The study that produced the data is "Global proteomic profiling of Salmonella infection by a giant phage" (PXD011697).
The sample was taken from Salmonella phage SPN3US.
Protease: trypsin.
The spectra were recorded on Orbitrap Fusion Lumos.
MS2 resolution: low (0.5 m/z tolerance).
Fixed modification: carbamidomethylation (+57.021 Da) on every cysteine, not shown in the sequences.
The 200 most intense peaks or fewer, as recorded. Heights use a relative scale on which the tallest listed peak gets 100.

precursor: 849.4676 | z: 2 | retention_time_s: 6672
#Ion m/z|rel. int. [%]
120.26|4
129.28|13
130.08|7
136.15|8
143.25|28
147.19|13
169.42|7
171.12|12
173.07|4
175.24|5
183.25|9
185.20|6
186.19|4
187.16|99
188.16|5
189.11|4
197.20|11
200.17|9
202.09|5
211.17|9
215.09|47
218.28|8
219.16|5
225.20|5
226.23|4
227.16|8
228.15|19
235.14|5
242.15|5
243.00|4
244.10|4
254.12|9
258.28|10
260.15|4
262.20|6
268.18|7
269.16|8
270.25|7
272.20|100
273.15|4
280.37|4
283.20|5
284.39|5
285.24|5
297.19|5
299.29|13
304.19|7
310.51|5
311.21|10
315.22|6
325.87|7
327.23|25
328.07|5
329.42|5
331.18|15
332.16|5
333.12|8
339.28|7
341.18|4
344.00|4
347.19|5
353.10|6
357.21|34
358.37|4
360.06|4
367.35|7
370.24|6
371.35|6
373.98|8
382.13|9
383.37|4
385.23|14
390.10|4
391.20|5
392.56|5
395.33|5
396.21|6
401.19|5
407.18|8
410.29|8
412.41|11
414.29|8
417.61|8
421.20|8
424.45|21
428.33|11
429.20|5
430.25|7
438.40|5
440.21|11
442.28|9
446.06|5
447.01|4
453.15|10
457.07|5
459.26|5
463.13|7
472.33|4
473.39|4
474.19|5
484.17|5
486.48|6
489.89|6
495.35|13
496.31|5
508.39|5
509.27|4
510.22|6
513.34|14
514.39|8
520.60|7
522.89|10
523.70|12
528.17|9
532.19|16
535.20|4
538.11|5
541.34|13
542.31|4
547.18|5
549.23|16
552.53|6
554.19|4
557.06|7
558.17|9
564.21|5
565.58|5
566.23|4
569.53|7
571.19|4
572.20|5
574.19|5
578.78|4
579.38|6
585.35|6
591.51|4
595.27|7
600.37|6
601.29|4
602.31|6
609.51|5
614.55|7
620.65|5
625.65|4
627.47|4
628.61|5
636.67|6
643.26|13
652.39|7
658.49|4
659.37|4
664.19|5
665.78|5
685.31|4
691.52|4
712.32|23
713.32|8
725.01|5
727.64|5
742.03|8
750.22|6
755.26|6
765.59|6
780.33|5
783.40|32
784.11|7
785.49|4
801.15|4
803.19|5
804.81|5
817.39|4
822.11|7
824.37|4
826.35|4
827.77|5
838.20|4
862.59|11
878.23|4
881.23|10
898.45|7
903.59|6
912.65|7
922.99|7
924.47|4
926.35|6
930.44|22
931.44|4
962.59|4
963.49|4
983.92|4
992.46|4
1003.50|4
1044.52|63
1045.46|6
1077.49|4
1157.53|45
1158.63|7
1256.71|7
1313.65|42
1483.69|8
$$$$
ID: TLGIGVINFAYW[+31.9898]LAK, high
Monoisotopic mass: 1696.9188 Da
Precursor mass error: +1.1 ppm
Intensity explained: 39%
Bond coverage: 12 of 14
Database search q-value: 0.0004
Residues the ladder does not order: T1-L2, L13-A14
Peak assignments: 136.15 imm(Y) | 147.19 y1 | 187.16 a2 | 197.20 b2-H2O | 200.17 y2-H2O | 215.09 b2 | 254.12 b3-H2O | 272.20 b3 | 331.18 y3 | 357.21 a4 | 385.23 b4 | 442.28 b5 | 513.34 a6 | 522.89 y8 2+ | 532.19 y4-NH3 | 541.34 b6 | 542.31 b6 13C | 549.23 y4 | 712.32 y5 | 713.32 y5 13C | 783.40 y6 | 898.45 b9-NH3 | 930.44 y7 | 931.44 y7 13C | 1044.52 y8 | 1045.46 y8 13C | 1157.53 y9 | 1158.63 y9 13C | 1256.71 y10 | 1313.65 y11